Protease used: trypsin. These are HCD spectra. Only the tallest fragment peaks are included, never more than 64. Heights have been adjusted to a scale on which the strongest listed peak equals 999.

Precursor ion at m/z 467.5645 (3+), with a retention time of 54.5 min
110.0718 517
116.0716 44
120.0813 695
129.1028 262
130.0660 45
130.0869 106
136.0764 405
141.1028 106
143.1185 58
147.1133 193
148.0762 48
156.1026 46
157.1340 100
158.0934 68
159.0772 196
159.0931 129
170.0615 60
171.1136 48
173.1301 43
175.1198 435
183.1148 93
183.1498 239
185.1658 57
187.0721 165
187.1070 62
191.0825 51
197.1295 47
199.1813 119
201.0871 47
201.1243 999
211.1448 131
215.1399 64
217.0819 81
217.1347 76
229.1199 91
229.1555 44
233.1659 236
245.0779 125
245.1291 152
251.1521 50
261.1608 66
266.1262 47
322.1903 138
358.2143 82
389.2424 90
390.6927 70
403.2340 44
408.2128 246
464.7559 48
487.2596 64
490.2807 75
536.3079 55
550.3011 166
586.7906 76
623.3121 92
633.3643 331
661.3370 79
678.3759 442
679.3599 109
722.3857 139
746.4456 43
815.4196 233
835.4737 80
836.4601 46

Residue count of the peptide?
The peptide is 11 residues long.

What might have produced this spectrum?
1. DLDEIHQFLDR, high

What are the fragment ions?
y1 = 175.1198 | y3 = 403.2340 | y4 = 550.3011 | y6 = 815.4196 | y6²⁺ = 408.2128 | y7²⁺ = 464.7559 | y9²⁺ = 586.7906 | b2 = 229.1199 | y1-NH3 = 158.0934 | y5-NH3 = 661.3370 | a2 = 201.1243 | immonium H = 110.0718 | immonium F = 120.0813

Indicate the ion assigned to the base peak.
The peak at m/z 201.1243 belongs to a2, i.e. the first 2 residues (DL), charge 1+, minus CO.

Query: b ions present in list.
b2.